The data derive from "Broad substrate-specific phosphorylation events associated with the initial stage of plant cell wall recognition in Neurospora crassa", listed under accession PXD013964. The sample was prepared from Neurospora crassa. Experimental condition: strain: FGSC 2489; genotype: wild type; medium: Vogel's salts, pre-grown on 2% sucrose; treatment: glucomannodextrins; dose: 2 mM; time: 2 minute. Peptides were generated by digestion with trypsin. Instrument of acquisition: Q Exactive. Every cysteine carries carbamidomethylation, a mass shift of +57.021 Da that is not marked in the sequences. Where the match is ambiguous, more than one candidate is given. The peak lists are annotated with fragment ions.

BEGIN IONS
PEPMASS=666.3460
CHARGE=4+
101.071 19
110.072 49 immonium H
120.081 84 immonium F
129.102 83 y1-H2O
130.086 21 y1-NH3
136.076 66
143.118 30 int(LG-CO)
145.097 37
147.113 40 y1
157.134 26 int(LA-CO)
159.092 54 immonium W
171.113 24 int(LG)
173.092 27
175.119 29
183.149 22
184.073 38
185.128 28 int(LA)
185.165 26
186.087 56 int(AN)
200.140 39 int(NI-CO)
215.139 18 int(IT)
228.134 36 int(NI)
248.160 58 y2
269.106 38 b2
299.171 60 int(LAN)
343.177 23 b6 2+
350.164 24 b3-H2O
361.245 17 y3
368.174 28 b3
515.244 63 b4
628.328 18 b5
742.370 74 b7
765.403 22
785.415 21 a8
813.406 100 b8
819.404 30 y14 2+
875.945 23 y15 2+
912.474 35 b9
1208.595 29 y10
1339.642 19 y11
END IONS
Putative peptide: HMVFLGGAVLANIMADKESMWITK
Estimated confidence: 99%
Modifications: none | Formula: C120H192N30O32S3 | Calculated mass: 2661.3481 Da | Backbone bonds with an ion: 14 of 23 | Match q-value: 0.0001 | Organism: Neurospora crassa | Observed mass: 2661.355 Da | Order taken from the database: H1-M2, A11-I13, A15-W21